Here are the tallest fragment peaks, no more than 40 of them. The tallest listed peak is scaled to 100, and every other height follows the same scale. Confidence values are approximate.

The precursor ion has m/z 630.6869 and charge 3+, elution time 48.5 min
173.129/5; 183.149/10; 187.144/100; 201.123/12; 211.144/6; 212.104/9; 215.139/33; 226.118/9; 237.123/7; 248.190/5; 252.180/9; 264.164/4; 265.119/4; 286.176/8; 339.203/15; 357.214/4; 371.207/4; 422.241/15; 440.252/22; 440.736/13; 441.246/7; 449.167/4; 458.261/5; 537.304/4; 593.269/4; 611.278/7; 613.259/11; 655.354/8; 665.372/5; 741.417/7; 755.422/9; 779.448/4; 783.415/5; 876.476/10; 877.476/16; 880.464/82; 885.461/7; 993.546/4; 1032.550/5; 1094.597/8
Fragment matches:
  252.180 y2
  655.354 y6
  783.415 y7
  880.464 y8
  440.736 y8++
  993.546 y9
  1094.597 y10
  215.139 b2
  286.176 b3
  357.214 b4
  458.261 b5
  339.203 b4-H2O
  537.304 b6-H2O
  187.144 a2
  183.149 internal-PI-CO
  211.144 internal-PI
  226.118 internal-PQ
  440.252 internal-TPIQ
Rank 1: TIAATPIQTLPQSQSTPK[+8.0142] - 99%
Modified residues: a heavy SILAC label on K18
Calculated monoisotopic mass: 1889.0349 Da
Error: +2.1 ppm
Cleavages seen: 10 of 17
Organism: Homo sapiens
Order taken from the database: T1-I2, P6-Q8, S13-T16, P17-K18

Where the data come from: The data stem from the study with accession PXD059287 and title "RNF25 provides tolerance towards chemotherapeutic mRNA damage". The sample is from Homo sapiens. Sample details: strain: HAP1; material: cells; dose: 5 µM; time: 4 hours; extract: diGly (ubiquitin remnant) peptide enrichment. Enzymatic digestion was performed using trypsin. Mass spectrometer Q Exactive Plus, fragmentation HCD.